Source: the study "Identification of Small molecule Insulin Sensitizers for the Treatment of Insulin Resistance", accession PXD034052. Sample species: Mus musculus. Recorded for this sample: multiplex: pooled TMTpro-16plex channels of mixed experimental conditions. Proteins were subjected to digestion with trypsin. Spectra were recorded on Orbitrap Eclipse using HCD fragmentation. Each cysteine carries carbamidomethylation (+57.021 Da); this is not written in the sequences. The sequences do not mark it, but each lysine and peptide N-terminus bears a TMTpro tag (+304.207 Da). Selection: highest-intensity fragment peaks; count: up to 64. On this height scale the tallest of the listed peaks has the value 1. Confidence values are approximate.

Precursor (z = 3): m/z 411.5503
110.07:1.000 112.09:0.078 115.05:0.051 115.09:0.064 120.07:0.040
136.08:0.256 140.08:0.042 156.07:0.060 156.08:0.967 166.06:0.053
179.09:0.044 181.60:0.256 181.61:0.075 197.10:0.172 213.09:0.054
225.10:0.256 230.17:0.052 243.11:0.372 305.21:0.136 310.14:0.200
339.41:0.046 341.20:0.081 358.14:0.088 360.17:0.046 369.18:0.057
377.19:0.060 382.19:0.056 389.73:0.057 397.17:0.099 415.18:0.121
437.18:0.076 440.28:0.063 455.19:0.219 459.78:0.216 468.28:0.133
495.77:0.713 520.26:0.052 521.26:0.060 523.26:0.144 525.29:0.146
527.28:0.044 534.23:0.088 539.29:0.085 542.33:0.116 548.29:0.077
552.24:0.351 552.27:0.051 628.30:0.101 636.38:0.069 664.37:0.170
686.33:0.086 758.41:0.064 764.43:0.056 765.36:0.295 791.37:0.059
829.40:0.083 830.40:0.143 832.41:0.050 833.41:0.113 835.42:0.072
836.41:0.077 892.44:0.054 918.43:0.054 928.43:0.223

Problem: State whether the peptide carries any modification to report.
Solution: None to report.

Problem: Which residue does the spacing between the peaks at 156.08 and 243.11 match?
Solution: Spacing 87.03 -> serine (S), residue mass 87.03.

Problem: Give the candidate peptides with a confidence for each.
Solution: YGRPPDSH
Estimated confidence: 99%

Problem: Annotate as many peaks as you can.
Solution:
110.07  imm(H)
156.08  y1
495.77  b6(2+)
243.11  y2
552.24  y5
765.36  y7
225.10  y2-18
136.08  imm(Y)
455.19  y4
310.14  PPD internal
664.37  b3-17
305.21  cleaved tag
468.28  b1
397.17  PPDS internal
534.23  y5-18
358.14  y3
539.29  b7(2+)
341.20  b3(2+)
112.09  imm(R-17)
437.18  y4-18
440.28  a1
389.73  b4(2+)
213.09  PD internal

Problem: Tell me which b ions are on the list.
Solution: b1, b3, b4, b6 and b7.

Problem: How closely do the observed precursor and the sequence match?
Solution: Theory gives m/z 411.5496; the error is then +1.7 ppm.

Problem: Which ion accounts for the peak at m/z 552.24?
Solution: The ion at m/z 552.24 is y5, corresponding to the last 5 residues (PPDSH), charge 1+.